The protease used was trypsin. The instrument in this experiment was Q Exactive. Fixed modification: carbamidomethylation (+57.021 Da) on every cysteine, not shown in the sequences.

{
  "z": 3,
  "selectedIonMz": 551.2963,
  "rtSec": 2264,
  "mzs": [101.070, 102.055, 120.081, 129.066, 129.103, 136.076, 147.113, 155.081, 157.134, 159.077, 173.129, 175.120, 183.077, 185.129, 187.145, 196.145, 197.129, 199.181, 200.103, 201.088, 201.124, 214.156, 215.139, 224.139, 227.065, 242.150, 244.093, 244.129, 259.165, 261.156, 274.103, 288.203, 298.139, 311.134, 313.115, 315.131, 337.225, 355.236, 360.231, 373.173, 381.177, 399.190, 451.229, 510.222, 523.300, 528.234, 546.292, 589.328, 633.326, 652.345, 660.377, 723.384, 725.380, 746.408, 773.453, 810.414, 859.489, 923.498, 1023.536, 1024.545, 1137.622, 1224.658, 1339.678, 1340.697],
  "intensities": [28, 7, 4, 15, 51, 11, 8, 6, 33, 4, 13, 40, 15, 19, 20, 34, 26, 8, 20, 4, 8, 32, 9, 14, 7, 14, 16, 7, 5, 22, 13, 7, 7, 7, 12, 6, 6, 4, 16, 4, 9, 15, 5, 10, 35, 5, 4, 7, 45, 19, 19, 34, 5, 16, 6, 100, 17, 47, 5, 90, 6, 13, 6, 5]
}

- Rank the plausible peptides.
  IAQDSITLSAEYGKR 99%

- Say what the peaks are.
  m/z 101.070: Imm-Q
m/z 102.055: Imm-E
m/z 136.076: Imm-Y
m/z 157.134: a2
m/z 159.077: int SA
m/z 173.129: int SI-CO
m/z 175.120: y1
m/z 183.077: int AE-H2O
m/z 185.129: b2
m/z 187.145: int IT-CO
m/z 197.129: int IT-H2O
m/z 200.103: int AQ
m/z 201.088: int AE
m/z 201.124: int SI
m/z 215.139: int IT
m/z 244.093: int QD
m/z 315.131: int AQD
m/z 523.300: y4
m/z 652.345: y5
m/z 723.384: y6
m/z 725.380: y13-H2O(2+)
m/z 810.414: y7
m/z 923.498: y8
m/z 1024.545: y9
m/z 1137.622: y10
m/z 1224.658: y11
m/z 1339.678: y12

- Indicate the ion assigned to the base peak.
  m/z 810.414: y7, the last 7 residues (SAEYGKR), charge 1+.

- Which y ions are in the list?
  y1, y4, y5, y6, y7, y8, y9, y10, y11 and y12.

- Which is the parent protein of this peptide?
  FMN-binding protein (FUT82_07585, A0A0B7GYC1, Treponema phagedenis), residues 100 to 114.

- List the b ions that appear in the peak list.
  b2.